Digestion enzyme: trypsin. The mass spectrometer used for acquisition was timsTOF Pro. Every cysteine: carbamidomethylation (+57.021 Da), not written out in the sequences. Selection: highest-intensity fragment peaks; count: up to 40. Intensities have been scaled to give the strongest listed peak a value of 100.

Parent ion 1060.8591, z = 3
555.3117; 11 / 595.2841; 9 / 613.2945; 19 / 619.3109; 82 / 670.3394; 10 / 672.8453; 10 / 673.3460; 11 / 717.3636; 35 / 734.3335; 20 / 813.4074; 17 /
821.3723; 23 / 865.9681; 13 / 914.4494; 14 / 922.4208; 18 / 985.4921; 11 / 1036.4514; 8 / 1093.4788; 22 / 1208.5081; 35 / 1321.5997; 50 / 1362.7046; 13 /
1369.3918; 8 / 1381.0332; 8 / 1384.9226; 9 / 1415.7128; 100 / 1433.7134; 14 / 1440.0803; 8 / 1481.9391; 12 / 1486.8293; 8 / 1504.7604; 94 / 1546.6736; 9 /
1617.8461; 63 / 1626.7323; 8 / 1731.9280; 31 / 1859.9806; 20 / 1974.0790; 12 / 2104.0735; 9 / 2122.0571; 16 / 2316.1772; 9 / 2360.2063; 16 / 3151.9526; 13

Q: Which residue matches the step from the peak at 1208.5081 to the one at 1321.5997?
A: gap=113.0916; residue=leucine or isoleucine (L/I); residue mass=113.0841

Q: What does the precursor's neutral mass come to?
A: The expression (m/z − 1.00728) × 3 evaluates to 3179.555 Da.

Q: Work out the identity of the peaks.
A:
555.31	y5-CH4SO
595.28	b7-H2O
613.29	b7
619.31	y5
670.34	y6-CH4SO
734.33	y6
813.41	b9
821.37	y7
914.45	b10
922.42	y8
985.49	b11
1036.45	y9
1093.48	y10
1208.51	y11
1321.60	y12
1362.70	b14
1415.71	b15-H2O
1433.71	b15
1504.76	b16
1546.67	y14-NH3
1617.85	b17
1859.98	b19
2360.21	b24

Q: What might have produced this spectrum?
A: GGVGDQVSLTAYITAALLELDGNTSDPM[Oxidation]VEK (very high)